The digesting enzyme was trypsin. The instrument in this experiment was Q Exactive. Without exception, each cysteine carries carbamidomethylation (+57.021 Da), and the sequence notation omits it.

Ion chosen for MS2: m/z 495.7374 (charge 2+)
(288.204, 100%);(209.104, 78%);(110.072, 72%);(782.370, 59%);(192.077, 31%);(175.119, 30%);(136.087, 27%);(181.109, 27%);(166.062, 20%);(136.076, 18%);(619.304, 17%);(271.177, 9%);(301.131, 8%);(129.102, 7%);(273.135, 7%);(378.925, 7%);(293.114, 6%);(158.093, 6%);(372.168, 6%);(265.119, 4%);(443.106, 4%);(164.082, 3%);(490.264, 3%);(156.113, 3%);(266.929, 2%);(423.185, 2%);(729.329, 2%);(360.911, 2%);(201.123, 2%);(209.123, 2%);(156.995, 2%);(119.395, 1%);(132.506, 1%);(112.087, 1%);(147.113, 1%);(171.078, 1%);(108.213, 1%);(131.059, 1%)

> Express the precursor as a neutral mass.
The neutral mass is 989.460 Da, from (m/z − 1.00728) × 2.

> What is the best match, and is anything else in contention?
AHYESDLR [99%]

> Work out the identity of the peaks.
110.072: immonium H, 112.087: immonium R-NH3, 136.076: immonium Y, 158.093: y1-NH3+, 175.119: y1+, 181.109: a2+, 209.104: b2+, 265.119: internal-YE-CO, 271.177: y2-NH3+, 273.135: internal-HY-CO, 288.204: y2+, 293.114: internal-YE, 301.131: internal-HY, 372.168: b3+, 490.264: y4+, 619.304: y5+, 782.370: y6+

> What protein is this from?
Trigger factor (tig, A0AAE6M8H5, Treponema phagedenis), residues 413 to 420.

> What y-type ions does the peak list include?
y1, y2, y4, y5 and y6.

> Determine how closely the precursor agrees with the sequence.
The error is +3.6 ppm relative to the theoretical m/z of 495.7356.